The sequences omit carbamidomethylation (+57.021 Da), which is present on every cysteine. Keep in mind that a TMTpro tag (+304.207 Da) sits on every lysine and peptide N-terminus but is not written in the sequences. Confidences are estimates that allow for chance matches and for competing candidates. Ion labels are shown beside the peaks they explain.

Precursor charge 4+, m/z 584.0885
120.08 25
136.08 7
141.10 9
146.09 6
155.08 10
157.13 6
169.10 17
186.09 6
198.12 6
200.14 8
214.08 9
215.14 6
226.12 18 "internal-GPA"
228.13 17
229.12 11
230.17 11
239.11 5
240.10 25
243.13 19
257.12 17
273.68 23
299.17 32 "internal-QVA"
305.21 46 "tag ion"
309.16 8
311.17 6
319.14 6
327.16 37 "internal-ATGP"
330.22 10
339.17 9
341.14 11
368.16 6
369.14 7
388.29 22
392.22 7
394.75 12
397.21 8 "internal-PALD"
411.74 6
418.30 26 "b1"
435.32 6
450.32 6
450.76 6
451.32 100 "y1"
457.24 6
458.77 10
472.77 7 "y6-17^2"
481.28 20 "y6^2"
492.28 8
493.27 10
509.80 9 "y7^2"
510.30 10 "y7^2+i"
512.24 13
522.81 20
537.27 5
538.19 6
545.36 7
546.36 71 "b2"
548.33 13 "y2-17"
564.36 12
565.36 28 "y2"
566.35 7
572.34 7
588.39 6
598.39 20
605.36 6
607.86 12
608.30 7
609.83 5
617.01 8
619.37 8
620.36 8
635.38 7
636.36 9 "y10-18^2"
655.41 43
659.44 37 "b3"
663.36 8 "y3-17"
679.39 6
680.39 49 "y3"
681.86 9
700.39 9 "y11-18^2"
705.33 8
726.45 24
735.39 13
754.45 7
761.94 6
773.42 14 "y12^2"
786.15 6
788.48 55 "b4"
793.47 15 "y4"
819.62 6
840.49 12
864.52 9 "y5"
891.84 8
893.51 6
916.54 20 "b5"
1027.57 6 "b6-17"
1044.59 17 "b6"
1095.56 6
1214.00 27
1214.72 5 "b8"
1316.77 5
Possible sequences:
- LQLEQQVATGPALDNK [99%]
Modified residues: only the fixed ones
Chemical formula: C90[13C]14H175N23[15N]4O32
Monoisotopic mass: 2332.3248 Da
Matched intensity: 47%
Protein: Plexin-B2 (PLXNB2, O15031)
Protein positions: 61-76
Taxon: Homo sapiens
Residues the ladder does not order: V7-A8

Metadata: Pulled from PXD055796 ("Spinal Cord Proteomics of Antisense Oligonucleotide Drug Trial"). The analysed material came from Homo sapiens. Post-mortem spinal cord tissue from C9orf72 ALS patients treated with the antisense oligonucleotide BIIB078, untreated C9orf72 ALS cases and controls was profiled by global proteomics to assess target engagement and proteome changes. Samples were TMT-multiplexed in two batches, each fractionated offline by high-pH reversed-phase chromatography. The sample: run type: fraction series; material: spinal cord tissue; extract: high-pH reversed-phase peptide fraction; fraction: 87. Digest: trypsin. The peptide ions were fragmented by HCD; the mass spectrometer was Orbitrap Astral.